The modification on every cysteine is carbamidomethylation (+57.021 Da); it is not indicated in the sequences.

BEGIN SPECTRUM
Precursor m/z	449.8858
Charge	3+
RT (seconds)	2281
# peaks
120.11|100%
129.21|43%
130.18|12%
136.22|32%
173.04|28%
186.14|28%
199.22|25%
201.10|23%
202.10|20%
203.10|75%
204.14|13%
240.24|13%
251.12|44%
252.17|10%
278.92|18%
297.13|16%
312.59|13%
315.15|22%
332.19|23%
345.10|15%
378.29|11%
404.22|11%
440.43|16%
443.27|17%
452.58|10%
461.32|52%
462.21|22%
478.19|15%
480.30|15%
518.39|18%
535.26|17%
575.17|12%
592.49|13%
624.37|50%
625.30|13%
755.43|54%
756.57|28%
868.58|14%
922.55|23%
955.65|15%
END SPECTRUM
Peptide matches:
* FMNSIMYEGKK, 0.98
Modifications: none | Chemical formula: C60H94N14O17S2 | Monoisotopic mass: 1346.6363 Da | Precursor error: -0.5 ppm | Matched intensity: 59% | Bonds covered: 7 of 10 | Protein match: Small ribosomal subunit protein uS7 (rpsG, A9W4P7) | Neutral mass: 1346.636 Da | Order taken from the database: F1-M2, G9-K11
Peaks accounted for:
* 120.11 = imm. F
* 129.21 = y1-H2O
* 136.22 = imm. Y
* 251.12 = a2
* 297.13 = b5^2+
* 312.59 = y5^2+
* 332.19 = y3
* 378.29 = y6^2+
* 443.27 = y4-H2O
* 461.32 = y4
* 478.19 = y8^2+
* 480.30 = b4
* 535.26 = y9^2+
* 592.49 = b10-H2O^2+ or y10-NH3^2+
* 624.37 = y5
* 625.30 = y5 iso1
* 755.43 = y6
* 756.57 = y6 iso1
* 868.58 = y7
* 955.65 = y8

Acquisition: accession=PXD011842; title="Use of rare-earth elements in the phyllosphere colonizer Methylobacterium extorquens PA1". The sample originates from Methylorubrum extorquens PA1. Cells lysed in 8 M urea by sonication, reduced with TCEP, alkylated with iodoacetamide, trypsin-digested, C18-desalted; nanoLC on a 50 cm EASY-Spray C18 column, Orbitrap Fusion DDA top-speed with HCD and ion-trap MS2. Recorded for this sample: strain: PA1; material: bacterial cells; setting: in planta (Arabidopsis thaliana phyllosphere). The peptides result from digestion with trypsin. These are HCD spectra acquired on Orbitrap Fusion. Fragment masses are of low resolution, good to about 0.5 m/z.